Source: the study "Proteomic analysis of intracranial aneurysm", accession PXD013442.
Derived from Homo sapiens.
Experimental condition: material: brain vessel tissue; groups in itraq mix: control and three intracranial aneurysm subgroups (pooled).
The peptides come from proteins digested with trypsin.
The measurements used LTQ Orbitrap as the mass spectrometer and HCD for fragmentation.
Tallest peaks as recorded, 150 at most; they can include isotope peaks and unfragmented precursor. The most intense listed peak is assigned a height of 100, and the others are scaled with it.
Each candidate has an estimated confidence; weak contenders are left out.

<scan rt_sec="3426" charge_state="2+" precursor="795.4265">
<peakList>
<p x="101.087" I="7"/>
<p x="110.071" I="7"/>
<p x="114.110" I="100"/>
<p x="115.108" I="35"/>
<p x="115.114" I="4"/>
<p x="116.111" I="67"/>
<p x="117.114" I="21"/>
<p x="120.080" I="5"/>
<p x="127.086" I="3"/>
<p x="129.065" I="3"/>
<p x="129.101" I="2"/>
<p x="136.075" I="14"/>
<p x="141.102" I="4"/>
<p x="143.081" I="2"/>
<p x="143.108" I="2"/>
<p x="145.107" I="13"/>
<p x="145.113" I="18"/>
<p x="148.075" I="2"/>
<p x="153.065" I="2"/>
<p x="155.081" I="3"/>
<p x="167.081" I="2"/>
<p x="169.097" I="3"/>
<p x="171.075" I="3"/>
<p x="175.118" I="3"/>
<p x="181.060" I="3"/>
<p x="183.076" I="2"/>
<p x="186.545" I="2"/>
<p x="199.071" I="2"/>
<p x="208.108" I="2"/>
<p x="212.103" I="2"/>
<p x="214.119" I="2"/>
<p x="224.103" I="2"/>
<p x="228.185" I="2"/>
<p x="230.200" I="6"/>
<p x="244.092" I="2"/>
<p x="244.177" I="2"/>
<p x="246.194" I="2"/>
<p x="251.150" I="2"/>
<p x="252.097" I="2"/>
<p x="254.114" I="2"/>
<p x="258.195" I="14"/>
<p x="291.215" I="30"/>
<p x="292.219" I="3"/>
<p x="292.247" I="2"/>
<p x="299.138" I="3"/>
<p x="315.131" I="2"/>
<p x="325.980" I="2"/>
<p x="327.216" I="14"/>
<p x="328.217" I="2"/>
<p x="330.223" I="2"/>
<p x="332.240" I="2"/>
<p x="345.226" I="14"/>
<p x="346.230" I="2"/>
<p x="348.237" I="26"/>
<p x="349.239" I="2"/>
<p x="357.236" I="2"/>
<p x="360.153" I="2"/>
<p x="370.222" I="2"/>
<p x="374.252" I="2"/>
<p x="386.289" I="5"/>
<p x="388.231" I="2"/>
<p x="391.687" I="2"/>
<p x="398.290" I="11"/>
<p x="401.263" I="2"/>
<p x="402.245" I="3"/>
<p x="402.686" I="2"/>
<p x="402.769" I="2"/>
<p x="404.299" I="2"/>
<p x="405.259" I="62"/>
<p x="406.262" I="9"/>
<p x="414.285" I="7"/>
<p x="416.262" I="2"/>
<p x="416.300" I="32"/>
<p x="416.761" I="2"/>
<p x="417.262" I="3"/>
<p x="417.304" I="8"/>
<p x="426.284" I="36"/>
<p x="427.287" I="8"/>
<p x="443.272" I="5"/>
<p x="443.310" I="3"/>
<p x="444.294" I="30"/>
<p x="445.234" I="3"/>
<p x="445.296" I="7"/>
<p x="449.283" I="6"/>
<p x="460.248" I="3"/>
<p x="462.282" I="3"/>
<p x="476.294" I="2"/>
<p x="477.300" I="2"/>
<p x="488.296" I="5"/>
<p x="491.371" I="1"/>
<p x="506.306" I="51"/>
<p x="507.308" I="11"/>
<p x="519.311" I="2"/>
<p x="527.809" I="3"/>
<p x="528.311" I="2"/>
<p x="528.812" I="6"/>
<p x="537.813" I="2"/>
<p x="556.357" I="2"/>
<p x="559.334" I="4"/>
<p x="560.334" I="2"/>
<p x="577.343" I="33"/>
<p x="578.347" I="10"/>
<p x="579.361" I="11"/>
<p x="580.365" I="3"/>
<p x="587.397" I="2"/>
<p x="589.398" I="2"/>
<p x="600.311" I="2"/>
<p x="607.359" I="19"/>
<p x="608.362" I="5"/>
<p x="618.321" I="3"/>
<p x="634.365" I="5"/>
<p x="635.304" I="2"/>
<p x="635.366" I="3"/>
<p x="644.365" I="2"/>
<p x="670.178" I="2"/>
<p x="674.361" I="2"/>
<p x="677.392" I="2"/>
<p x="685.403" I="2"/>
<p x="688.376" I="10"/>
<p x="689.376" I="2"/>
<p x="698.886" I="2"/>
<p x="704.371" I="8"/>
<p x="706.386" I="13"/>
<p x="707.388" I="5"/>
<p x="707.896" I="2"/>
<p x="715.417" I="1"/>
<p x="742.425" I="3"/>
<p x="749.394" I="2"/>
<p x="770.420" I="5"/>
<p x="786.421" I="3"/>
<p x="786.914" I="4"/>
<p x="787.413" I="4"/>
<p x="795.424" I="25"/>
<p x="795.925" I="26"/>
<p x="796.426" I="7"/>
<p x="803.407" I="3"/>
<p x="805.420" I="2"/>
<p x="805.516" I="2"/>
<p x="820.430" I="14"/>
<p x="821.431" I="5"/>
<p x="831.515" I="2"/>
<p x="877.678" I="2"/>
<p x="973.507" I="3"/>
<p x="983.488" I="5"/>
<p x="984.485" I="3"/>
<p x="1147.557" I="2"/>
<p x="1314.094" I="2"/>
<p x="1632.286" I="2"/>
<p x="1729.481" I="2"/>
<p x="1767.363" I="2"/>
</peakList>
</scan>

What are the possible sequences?
[iTRAQ4plex]-ISVYYNEATGGK[iTRAQ4plex] (near certain, 99%)

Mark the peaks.
114.110 -> tag reporter; 115.108 -> tag reporter; 115.114 -> tag reporter; 116.111 -> tag reporter; 117.114 -> tag reporter; 136.075 -> Y immonium; 230.200 -> a1; 244.092 -> NE internal; 258.195 -> b1; 291.215 -> y1; 292.219 -> y1 M+1; 315.131 -> NEA internal; 327.216 -> b2-18; 328.217 -> b2-18 M+1; 345.226 -> b2; 346.230 -> b2 M+1; 348.237 -> y2; 349.239 -> y2 M+1; 388.231 -> y3-17; 405.259 -> y3; 406.262 -> y3 M+1; 416.300 -> a3; 417.304 -> a3 M+1; 426.284 -> b3-18; 427.287 -> b3-18 M+1; 444.294 -> b3; 445.296 -> b3 M+1; 488.296 -> y4-18; 506.306 -> y4; 507.308 -> y4 M+1; 559.334 -> y5-18; 560.334 -> y5-18 M+1; 577.343 -> y5; 578.347 -> y5 M+1; 579.361 -> a4; 580.365 -> a4 M+1; 607.359 -> b4; 608.362 -> b4 M+1; 688.376 -> y6-18; 689.376 -> y6-18 M+1; 706.386 -> y6; 707.388 -> y6 M+1; 742.425 -> a5; 770.420 -> b5; 786.421 -> p-18^2; 786.914 -> p-17^2; 787.413 -> p-17^2 M+1; 795.424 -> p^2; 795.925 -> p^2 M+1; 796.426 -> p^2 M+2; 803.407 -> y7-17; 820.430 -> y7; 821.431 -> y7 M+1; 983.488 -> y8; 984.485 -> y8 M+1

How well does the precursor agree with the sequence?
Error +2.8 ppm vs. calculated m/z 795.4243.

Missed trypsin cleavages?
Zero missed sites.